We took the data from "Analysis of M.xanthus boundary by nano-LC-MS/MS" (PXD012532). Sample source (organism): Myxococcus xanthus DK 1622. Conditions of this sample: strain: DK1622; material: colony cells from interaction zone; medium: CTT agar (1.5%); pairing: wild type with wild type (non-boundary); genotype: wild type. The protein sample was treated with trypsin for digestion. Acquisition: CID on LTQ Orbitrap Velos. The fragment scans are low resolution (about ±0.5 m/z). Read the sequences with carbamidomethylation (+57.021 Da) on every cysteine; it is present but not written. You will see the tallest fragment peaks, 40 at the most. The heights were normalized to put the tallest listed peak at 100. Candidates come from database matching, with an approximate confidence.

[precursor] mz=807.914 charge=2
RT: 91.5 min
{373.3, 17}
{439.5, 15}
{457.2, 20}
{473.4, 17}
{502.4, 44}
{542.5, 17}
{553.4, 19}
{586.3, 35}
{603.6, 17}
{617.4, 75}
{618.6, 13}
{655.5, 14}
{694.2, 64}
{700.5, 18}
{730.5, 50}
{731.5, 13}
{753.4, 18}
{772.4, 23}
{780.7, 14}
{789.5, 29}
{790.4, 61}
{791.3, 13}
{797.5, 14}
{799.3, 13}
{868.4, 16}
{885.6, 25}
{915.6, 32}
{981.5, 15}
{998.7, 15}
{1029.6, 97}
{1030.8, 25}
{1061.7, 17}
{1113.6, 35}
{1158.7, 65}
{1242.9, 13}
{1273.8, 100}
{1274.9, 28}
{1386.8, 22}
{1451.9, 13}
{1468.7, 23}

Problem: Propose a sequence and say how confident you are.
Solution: {"LDIDENNALDELLK": "99%"}

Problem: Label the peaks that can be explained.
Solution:
y3 373.3
b4 457.2
y4 502.4
b5 586.3
y5 617.4
y5 M+1 618.6
y12^2+ 694.2
b6 700.5
y6 730.5
y6 M+1 731.5
b7-NH3 797.5
prec-H2O^2+ 799.3
b8-NH3 868.4
b8 885.6
y8 915.6
b9-NH3 981.5
b9 998.7
y9 1029.6
y9 M+1 1030.8
b10 1113.6
y10 1158.7
y11 1273.8
y11 M+1 1274.9
y12 1386.8
b13-NH3 1451.9
b13 1468.7

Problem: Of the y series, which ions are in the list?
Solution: y3, y4, y5, y6, y8, y9, y10, y11 and y12.

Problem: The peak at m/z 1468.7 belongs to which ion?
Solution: The annotation at m/z 1468.7 is b13, which stands for the first 13 residues (LDIDENNALDELL), charge 1+.

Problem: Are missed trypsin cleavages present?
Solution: No missed cleavages.

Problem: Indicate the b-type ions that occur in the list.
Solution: b4, b5, b6, b8, b9, b10 and b13.